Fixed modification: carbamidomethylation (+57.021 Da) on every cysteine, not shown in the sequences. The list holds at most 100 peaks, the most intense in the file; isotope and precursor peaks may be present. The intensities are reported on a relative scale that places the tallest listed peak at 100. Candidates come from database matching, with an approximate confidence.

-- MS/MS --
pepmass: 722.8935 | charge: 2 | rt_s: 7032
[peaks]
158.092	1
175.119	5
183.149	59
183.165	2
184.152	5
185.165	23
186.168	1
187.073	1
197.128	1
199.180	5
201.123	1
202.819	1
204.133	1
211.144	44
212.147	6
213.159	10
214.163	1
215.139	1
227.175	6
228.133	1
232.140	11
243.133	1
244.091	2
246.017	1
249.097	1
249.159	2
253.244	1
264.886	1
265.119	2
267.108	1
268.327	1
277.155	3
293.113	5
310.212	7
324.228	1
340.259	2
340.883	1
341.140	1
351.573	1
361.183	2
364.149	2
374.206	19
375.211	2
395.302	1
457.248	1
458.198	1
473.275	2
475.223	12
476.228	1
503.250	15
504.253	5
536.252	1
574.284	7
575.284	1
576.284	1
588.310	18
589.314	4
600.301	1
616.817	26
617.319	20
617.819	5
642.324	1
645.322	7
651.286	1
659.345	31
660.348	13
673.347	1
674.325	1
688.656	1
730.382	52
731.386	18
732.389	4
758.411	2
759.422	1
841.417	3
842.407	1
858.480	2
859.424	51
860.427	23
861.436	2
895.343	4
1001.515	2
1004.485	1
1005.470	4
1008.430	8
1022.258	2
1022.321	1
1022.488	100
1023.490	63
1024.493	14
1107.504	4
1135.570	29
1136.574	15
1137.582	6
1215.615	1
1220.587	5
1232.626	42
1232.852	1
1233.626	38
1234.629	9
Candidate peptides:
  VLPLYEAALNEGR (prob. 99%)
Calculated monoisotopic mass: 1443.7722 Da
Mass error: +0.2 ppm
Cleavages seen: 11 of 12
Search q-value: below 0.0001
Measured neutral mass: 1443.772 Da
What each peak is: 175.119 y1 +R, 232.140 y2 +G, 361.183 y3 +E, 475.223 y4 +N, 588.310 y5 +L, 659.345 y6 +A, 730.382 y7 +A, 859.424 y8 +E, 1022.488 y9 +Y, 1135.570 y10 +L, 1232.626 y11 +P, 616.817 y11^2, 213.159 b2 +VL, 310.212 b3 +P, 158.092 y1-NH3, 458.198 y4-NH3, 642.324 y6-NH3, 841.417 y8-H2O, 842.407 y8-NH3, 1004.485 y9-H2O, 1005.470 y9-NH3, 185.165 a2, 183.149 LP-CO internal, 211.144 LP internal, 228.133 LN internal, 244.091 NE internal, 249.159 LY-CO internal, 265.119 YE-CO internal, 277.155 LY internal, 293.113 YE internal, 324.228 LPL internal, 364.149 YEA internal, 374.206 PLY internal, 503.250 PLYE internal, 574.284 PLYEA internal, 645.322 PLYEAA internal, 184.152 LP-CO internal isotope, 186.168 a2 isotope, 212.147 LP internal isotope, 214.163 b2 isotope, 375.211 PLY internal isotope, 476.228 y4 isotope, 504.253 PLYE internal isotope, 575.284 PLYEA internal isotope, 589.314 y5 isotope, 617.319 y11^2 isotope, 617.819 y11^2 2nd isotope, 660.348 y6 isotope, 731.386 y7 isotope, 732.389 y7 2nd isotope, 860.427 y8 isotope, 861.436 y8 2nd isotope, 1023.490 y9 isotope, 1024.493 y9 2nd isotope, 1136.574 y10 isotope, 1137.582 y10 2nd isotope, 1233.626 y11 isotope, 1234.629 y11 2nd isotope
Probably mixed in: IILVIEDDETMR (2+, m/z 723.88): 227.175 b2, 340.259 b3, 536.252 y4, 895.343 y7, 1008.430 y8, 1107.504 y9, 1220.587 y10

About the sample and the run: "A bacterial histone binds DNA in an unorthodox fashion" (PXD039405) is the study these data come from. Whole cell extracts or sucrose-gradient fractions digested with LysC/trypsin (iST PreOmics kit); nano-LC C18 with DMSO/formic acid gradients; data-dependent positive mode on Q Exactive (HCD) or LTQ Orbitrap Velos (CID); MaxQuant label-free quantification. Recorded for this sample: organism: Bdellovibrio bacteriovorus; material: cells; extract: whole cell extract; method: Q Exactive, HCD, 120 min gradient. Enzyme: trypsin. Fragmentation type: HCD.